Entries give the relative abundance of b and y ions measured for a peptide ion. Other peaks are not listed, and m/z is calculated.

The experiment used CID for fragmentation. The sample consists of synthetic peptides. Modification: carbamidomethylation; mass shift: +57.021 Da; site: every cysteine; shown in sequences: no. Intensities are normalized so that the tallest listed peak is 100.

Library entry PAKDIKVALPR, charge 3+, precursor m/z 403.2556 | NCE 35
169.097 (rel. 3) = b2
175.119 (rel. 2) = y1
228.650 (rel. 1) = y4 2+
263.155 (rel. 3) = b5 2+
272.172 (rel. 9) = y2
278.184 (rel. 6) = y5 2+
297.192 (rel. 6) = b3
327.203 (rel. 26) = b6 2+
342.232 (rel. 14) = y6 2+
376.737 (rel. 24) = b7 2+
385.256 (rel. 24) = y3
412.219 (rel. 56) = b4
456.293 (rel. 47) = y4
468.797 (rel. 3) = b9 2+
520.335 (rel. 13) = y9 2+
525.303 (rel. 5) = b5
555.361 (rel. 100) = y5
653.398 (rel. 4) = b6

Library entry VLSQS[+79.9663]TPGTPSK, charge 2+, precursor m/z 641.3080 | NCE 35
213.160 (rel. 9) = b2
234.145 (rel. 6) = y2
300.192 (rel. 4) = b3
331.198 (rel. 42) = y3
428.250 (rel. 12) = b4
432.245 (rel. 4) = y4
489.267 (rel. 2) = y5
491.716 (rel. 3) = y9 2+
535.232 (rel. 42) = y10 2+
586.320 (rel. 53) = y6
591.774 (rel. 100) = y11 2+
595.249 (rel. 1) = b5
687.367 (rel. 10) = y7
696.296 (rel. 3) = b6
850.371 (rel. 2) = b8
854.366 (rel. 33) = y8
951.418 (rel. 6) = b9
982.424 (rel. 2) = y9
1069.456 (rel. 25) = y10
1135.503 (rel. 4) = b11

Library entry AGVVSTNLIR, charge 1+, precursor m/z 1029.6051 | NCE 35
288.203 (rel. 2) = y2
327.203 (rel. 5) = b4
401.287 (rel. 40) = y3
414.235 (rel. 29) = b5
515.282 (rel. 95) = b6
616.378 (rel. 62) = y5
629.325 (rel. 24) = b7
703.410 (rel. 75) = y6
742.409 (rel. 100) = b8
802.478 (rel. 84) = y7
855.493 (rel. 64) = b9
901.547 (rel. 33) = y8
958.568 (rel. 24) = y9

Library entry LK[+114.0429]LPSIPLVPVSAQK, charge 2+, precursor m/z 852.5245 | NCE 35
356.229 (rel. 15) = b2
364.719 (rel. 1) = y7 2+
433.241 (rel. 3) = y4
469.313 (rel. 44) = b3
488.813 (rel. 3) = b8 2+
569.845 (rel. 2) = y11 2+
586.874 (rel. 1) = b10 2+
618.372 (rel. 1) = y12 2+
629.362 (rel. 43) = y6
636.408 (rel. 1) = b11 2+
653.398 (rel. 5) = b5
674.914 (rel. 7) = y13 2+
728.430 (rel. 4) = y7
766.482 (rel. 47) = b6
779.472 (rel. 1) = b14 2+
795.983 (rel. 9) = y14 2+
841.514 (rel. 1) = y8
938.567 (rel. 76) = y9
976.619 (rel. 3) = b8
1051.651 (rel. 6) = y10
1075.687 (rel. 28) = b9
1138.683 (rel. 5) = y11
1235.736 (rel. 100) = y12
1271.809 (rel. 2) = b11
1348.820 (rel. 26) = y13
1429.878 (rel. 1) = b13

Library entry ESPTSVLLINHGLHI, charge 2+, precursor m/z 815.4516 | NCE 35
269.161 (rel. 13) = y2
314.135 (rel. 2) = b3
382.245 (rel. 2) = y3
415.182 (rel. 2) = b4
439.266 (rel. 12) = y4
502.214 (rel. 2) = b5
515.314 (rel. 2) = y9 2+
564.848 (rel. 22) = y10 2+
576.325 (rel. 15) = y5
596.322 (rel. 3) = b11 2+
601.283 (rel. 10) = b6
608.364 (rel. 8) = y11 2+
658.888 (rel. 5) = y12 2+
681.375 (rel. 3) = b13 2+
690.368 (rel. 56) = y6
707.414 (rel. 98) = y13 2+
714.367 (rel. 11) = b7
749.904 (rel. 100) = b14 2+
750.930 (rel. 34) = y14 2+
803.452 (rel. 41) = y7
827.451 (rel. 8) = b8
916.536 (rel. 48) = y8
940.535 (rel. 12) = b9
1029.620 (rel. 66) = y9
1054.578 (rel. 3) = b10
1128.689 (rel. 11) = y10
1191.637 (rel. 11) = b11
1215.721 (rel. 8) = y11
1248.658 (rel. 2) = b12
1316.769 (rel. 3) = y12
1361.742 (rel. 23) = b13
1413.821 (rel. 1) = y13

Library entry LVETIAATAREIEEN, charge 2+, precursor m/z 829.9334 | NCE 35
262.103 (rel. 3) = y2
342.202 (rel. 1) = b3
391.146 (rel. 17) = y3
430.709 (rel. 1) = y7 2+
443.250 (rel. 3) = b4
504.230 (rel. 4) = y4
513.801 (rel. 2) = b10 2+
552.270 (rel. 1) = y10 2+
556.334 (rel. 9) = b5
578.322 (rel. 4) = b11 2+
627.371 (rel. 7) = b6
633.273 (rel. 7) = y5
634.864 (rel. 5) = b12 2+
698.408 (rel. 22) = b7
699.385 (rel. 24) = b13 2+
723.857 (rel. 3) = y13 2+
763.907 (rel. 39) = b14 2+
773.391 (rel. 3) = y14 2+
789.374 (rel. 23) = y6
799.456 (rel. 7) = b8
860.411 (rel. 22) = y7
870.493 (rel. 3) = b9
961.458 (rel. 21) = y8
1026.594 (rel. 22) = b10
1032.496 (rel. 21) = y9
1103.533 (rel. 32) = y10
1155.637 (rel. 18) = b11
1216.617 (rel. 2) = y11
1268.721 (rel. 100) = b12
1317.664 (rel. 2) = y12
1397.763 (rel. 39) = b13
1526.806 (rel. 4) = b14

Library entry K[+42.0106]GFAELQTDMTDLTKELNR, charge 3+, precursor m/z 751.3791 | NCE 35
228.134 (rel. 4) = b2
375.203 (rel. 40) = b3
402.246 (rel. 4) = y3
437.261 (rel. 3) = y7 2+
446.240 (rel. 6) = b4
459.240 (rel. 3) = b8 2+
494.775 (rel. 1) = y8 2+
531.289 (rel. 9) = y4
545.299 (rel. 3) = y9 2+
575.282 (rel. 9) = b5
610.819 (rel. 11) = y10 2+
632.798 (rel. 1) = b11 2+
659.383 (rel. 5) = y5
668.332 (rel. 11) = y11 2+
688.366 (rel. 6) = b6
718.856 (rel. 21) = y12 2+
760.431 (rel. 5) = y6
782.885 (rel. 27) = y13 2+
816.425 (rel. 4) = b7
839.427 (rel. 66) = y14 2+
873.515 (rel. 6) = y7
903.949 (rel. 83) = y15 2+
917.473 (rel. 4) = b8
925.946 (rel. 2) = b16 2+
939.467 (rel. 100) = y16 2+
988.542 (rel. 4) = y8
1013.002 (rel. 100) = y17 2+
1032.500 (rel. 7) = b9
1039.509 (rel. 1) = b18 2+
1041.512 (rel. 39) = y18 2+
1089.590 (rel. 5) = y9
1163.540 (rel. 2) = b10
1220.630 (rel. 4) = y10
1335.657 (rel. 1) = y11
1379.615 (rel. 1) = b12
1436.705 (rel. 2) = y12

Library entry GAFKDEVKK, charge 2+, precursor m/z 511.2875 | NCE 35
147.113 (rel. 9) = y1
275.208 (rel. 12) = y2
276.134 (rel. 12) = b3
373.724 (rel. 3) = y6 2+
374.276 (rel. 24) = y3
404.229 (rel. 7) = b4
438.235 (rel. 10) = b8 2+
447.258 (rel. 29) = y7 2+
482.777 (rel. 9) = y8 2+
503.319 (rel. 100) = y4
519.256 (rel. 12) = b5
618.346 (rel. 29) = y5
648.299 (rel. 28) = b6
746.441 (rel. 21) = y6
747.367 (rel. 47) = b7
875.462 (rel. 47) = b8
893.509 (rel. 12) = y7